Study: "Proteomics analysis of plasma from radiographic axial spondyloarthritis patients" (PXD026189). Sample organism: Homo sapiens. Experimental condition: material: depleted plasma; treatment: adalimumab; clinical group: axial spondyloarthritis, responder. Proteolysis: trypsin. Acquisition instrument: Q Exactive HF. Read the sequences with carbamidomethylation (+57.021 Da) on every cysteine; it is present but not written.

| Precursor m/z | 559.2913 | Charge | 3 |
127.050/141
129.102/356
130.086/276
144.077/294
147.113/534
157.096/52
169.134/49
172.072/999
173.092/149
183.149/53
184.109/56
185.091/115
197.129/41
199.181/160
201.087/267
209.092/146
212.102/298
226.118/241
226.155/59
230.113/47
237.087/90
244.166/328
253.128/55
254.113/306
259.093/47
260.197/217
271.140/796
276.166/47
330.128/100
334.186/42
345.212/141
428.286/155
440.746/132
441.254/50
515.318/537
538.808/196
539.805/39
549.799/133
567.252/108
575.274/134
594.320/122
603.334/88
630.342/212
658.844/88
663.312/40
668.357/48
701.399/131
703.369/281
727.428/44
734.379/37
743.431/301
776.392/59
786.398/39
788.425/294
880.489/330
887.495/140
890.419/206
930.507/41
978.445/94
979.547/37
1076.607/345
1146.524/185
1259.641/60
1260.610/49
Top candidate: NGVAQ[Deamidated]EPVHLDSPAIK (confidence 98%)
Formula: C73H118N20O25; Precursor error: -3.4 ppm; Protein match: Alpha-1B-glycoprotein (A1BG, P04217); Protein positions: 63-78; Protein's organism: Homo sapiens; Neutral mass: 1674.852 Da
Annotated peaks:
127.050/141 unknown
129.102/356 y_1-H2O
130.086/276 y_1-NH3
144.077/294 a_2
147.113/534 y_1
157.096/52 internal-GV
169.134/49 internal-PV-CO
172.072/999 b_2
173.092/149 internal-AQ[Deamidated]-CO
183.149/53 unknown
184.109/56 unknown
185.091/115 internal-SP
197.129/41 internal-PV
199.181/160 unknown
201.087/267 internal-AQ[Deamidated]
209.092/146 unknown
212.102/298 unknown
226.118/241 unknown
226.155/59 unknown
230.113/47 unknown
237.087/90 unknown
244.166/328 unknown
253.128/55 b_3-H2O
254.113/306 b_3-NH3
259.093/47 internal-Q[Deamidated]E
260.197/217 y_2
271.140/796 b_3
276.166/47 unknown
330.128/100 internal-AQ[Deamidated]E
334.186/42 internal-PVH
345.212/141 unknown
428.286/155 y_4
440.746/132 y_8++
441.254/50 unknown
515.318/537 y_5
538.808/196 y_10++
539.805/39 unknown
549.799/133 unknown
567.252/108 unknown
575.274/134 unknown
594.320/122 y_11-H2O++
603.334/88 y_11++
630.342/212 y_6
658.844/88 y_12-H2O++
663.312/40 unknown
668.357/48 unknown
701.399/131 unknown
703.369/281 y_13++
727.428/44 unknown
734.379/37 unknown
743.431/301 y_7
776.392/59 unknown
786.398/39 unknown
788.425/294 unknown
880.489/330 y_8
887.495/140 unknown
890.419/206 unknown
930.507/41 unknown
978.445/94 unknown
979.547/37 y_9
1076.607/345 y_10
1146.524/185 unknown
1259.641/60 unknown
1260.610/49 unknown